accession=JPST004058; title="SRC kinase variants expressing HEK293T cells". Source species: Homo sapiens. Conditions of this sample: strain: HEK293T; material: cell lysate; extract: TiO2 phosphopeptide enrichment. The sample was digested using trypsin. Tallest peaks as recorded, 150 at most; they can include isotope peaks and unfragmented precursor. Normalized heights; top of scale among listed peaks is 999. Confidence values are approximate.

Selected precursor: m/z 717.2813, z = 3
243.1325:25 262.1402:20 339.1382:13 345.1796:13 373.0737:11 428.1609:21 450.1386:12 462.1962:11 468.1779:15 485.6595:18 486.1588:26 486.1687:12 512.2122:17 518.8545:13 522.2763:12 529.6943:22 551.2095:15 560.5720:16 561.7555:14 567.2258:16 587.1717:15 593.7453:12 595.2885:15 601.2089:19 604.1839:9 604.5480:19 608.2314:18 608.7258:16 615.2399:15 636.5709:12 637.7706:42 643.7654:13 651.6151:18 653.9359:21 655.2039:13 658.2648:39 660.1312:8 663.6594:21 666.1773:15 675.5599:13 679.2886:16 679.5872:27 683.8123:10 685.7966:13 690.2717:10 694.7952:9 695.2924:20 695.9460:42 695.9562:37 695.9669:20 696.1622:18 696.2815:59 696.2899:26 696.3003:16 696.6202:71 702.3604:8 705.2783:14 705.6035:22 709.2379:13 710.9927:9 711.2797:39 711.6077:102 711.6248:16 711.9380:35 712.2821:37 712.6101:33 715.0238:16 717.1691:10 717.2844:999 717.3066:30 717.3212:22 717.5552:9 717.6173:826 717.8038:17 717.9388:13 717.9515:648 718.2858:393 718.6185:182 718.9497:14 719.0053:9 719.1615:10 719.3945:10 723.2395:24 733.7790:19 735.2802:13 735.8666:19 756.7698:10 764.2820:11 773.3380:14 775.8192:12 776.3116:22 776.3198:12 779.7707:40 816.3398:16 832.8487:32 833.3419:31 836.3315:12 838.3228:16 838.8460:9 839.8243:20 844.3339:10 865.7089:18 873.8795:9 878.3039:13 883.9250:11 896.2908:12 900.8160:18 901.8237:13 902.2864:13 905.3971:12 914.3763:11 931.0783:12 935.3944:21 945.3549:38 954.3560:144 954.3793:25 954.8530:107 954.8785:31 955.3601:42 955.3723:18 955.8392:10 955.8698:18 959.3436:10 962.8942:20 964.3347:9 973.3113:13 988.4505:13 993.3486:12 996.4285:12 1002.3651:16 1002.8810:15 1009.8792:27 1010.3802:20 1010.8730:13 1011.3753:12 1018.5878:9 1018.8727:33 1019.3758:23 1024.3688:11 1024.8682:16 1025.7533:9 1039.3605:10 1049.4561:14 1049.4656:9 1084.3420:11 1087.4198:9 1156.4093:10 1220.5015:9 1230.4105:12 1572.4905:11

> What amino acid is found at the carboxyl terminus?
That is lysine (K).

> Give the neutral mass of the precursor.
With 1.00728 as the proton mass, (m/z − 1.00728) × 3 = 2148.822 Da.

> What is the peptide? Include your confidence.
LEY(ph)NYNSHNVY(ph)IM(ox)ADK [confident, 98%]

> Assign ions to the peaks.
b2 at 243.1325, y2 at 262.1402, int(NSH) at 339.1382, y4-H2O at 462.1962, b3 at 486.1588, b8++ at 551.2095, y9-CH4SO++ at 561.7555, y9++ at 593.7453, b9++ at 608.2314, y14+++ at 636.5709, y15+++ at 679.5872, precursor-CH4SO+++ at 695.9460, precursor-H2O+++ at 711.2797, precursor-NH3+++ at 711.6077, precursor-NH3+++ M+1 at 711.9380, precursor+++ at 717.2844, y12++ at 775.8192, y12++ M+1 at 776.3198, y13++ at 832.8487, y6 at 836.3315, b13-NH3++ at 900.8160, y7 at 935.3944, y14-H2O++ at 945.3549, y14++ at 954.3560, y14++ M+1 at 954.8530, y14++ M+2 at 955.3601, y14++ M+3 at 955.8698, b7 at 964.3347, b15-H2O++ at 993.3486, b15++ at 1002.3651, y15-H2O++ at 1009.8792, y15-H2O++ M+1 at 1010.3802, y15-H2O++ M+2 at 1010.8730, y15-H2O++ M+3 at 1011.3753, y15++ at 1018.8727, y15++ M+1 at 1019.3758, y8 at 1049.4561